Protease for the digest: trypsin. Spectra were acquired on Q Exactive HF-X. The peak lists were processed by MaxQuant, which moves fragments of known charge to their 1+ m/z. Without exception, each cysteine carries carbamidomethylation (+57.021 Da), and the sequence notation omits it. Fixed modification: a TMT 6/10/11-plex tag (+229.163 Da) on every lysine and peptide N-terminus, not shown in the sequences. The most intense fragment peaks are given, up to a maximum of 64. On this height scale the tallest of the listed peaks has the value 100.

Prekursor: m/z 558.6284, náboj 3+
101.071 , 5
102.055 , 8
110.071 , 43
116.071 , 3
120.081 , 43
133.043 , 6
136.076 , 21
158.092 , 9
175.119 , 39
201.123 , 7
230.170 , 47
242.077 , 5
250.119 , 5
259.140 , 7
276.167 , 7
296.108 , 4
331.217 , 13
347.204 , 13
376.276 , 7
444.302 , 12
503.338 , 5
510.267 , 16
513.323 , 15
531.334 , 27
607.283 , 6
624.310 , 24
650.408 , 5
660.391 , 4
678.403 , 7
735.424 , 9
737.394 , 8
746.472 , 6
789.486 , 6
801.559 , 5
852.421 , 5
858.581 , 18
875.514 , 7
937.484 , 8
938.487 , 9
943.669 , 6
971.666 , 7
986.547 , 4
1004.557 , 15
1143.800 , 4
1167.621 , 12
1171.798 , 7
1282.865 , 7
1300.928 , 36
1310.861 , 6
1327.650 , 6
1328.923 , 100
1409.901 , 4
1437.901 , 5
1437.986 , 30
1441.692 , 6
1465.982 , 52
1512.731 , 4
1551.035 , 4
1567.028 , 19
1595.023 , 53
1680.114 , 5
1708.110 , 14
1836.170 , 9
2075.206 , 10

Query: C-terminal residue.
Arginine [R].

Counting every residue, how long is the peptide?
The peptide has 13 residues.

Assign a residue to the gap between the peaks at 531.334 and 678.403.
The residue mass of phenylalanine (F) is 147.068, which matches the gap of 147.069.

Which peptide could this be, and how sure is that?
TLSFGSDLNYATR
Confidence: 0.99
Lower-ranked matches: none close

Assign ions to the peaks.
175.12 is y1, 276.17 is y2, 347.20 is y3, 510.27 is y4, 624.31 is y5, 737.39 is y6, 852.42 is y7, 331.22 is b1, 444.30 is b2, 531.33 is b3, 678.40 is b4, 735.42 is b5, 937.48 is b7, 158.09 is y1-NH3, 259.14 is y2-NH3, 607.28 is y5-NH3, 513.32 is b3-H2O, 660.39 is b4-H2O, 503.34 is a3, 650.41 is a4, 120.08 is immonium F, 136.08 is immonium Y, 230.17 is whole tag, 938.49 is b7+i